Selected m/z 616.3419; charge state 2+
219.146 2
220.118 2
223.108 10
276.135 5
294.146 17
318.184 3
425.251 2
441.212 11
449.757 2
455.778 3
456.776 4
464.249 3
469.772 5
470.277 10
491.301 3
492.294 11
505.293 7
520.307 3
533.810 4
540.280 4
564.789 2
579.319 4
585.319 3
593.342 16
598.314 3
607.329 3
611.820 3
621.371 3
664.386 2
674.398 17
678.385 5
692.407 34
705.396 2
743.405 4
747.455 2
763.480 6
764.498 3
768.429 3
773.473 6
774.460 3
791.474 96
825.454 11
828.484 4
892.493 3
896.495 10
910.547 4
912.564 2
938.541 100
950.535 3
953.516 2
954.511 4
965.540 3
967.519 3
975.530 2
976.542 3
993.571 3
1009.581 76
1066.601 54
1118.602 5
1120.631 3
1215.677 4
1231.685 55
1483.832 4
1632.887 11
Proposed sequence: IGAIHTVVFAGF
Est. probability: 0.99
Lower-ranked matches: none
Chemical formula: C60H90N14O14; Share of listed intensity explained: 78%; Species: Mus musculus; Observed mass: 1230.669 Da; Termini: one end was not made by the enzyme; Residues whose order the peaks leave open: G2-H5
Annotated peaks: 223.108 -> y2; 276.135 -> y3-H2O; 294.146 -> y3; 441.212 -> y4; 469.772 -> b9 2+; 492.294 -> b5; 505.293 -> b10 2+; 533.810 -> b11 2+; 540.280 -> y5; 593.342 -> b6; 607.329 -> p-H2O 2+; 674.398 -> b7-H2O; 692.407 -> b7; 763.480 -> a8; 773.473 -> b8-H2O; 791.474 -> b8; 910.547 -> a9; 938.541 -> b9; 1009.581 -> b10; 1066.601 -> b11; 1118.602 -> y11; 1231.685 -> p

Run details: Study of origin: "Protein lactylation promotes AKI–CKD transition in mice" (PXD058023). Taxonomy: Mus musculus. The study asks whether protein lactylation drives the transition from acute kidney injury to chronic kidney disease in mice. Severe and moderate ischemic AKI models (35 or 25 min bilateral renal ischemia) were compared, and the lactylome of kidney tissue was profiled over time after injury. Experimental condition: material: kidney. Enzyme used for proteolysis: trypsin. Run on timsTOF Pro. Where isotope peaks gave a fragment's charge, it was converted to its singly charged m/z.